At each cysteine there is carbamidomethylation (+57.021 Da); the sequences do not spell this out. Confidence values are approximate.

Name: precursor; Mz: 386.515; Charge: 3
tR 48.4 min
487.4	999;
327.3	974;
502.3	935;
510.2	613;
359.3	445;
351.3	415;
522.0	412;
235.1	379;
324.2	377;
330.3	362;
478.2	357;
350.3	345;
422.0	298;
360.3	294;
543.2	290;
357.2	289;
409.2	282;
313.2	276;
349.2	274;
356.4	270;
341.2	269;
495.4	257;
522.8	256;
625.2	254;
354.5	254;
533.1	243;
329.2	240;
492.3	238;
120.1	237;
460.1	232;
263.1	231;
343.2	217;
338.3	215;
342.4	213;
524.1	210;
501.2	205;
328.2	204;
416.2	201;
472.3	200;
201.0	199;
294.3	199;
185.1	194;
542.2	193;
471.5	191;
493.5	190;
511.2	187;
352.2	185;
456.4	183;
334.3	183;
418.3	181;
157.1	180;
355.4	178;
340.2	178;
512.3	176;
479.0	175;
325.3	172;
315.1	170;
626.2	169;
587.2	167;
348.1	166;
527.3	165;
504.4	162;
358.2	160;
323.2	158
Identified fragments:
mz,ion
349.2,y3
478.2,y4
625.2,y5
313.2,y5++
315.1,b3
533.1,b5
502.3,y8++ or b9++
120.1,Imm-F
Plausible peptides:
1) GPCFAFEGHK(+8), 0.95
PTMs: a heavy SILAC label on K10
Cleavages seen: 4 of 9
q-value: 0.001

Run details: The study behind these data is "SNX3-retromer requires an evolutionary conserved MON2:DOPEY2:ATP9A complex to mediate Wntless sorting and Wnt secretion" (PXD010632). Organism: Homo sapiens. Proteolysis: trypsin. Peptides were fragmented with CID and the spectra were recorded on LTQ Orbitrap Velos. Fragment tolerance: 0.5 m/z.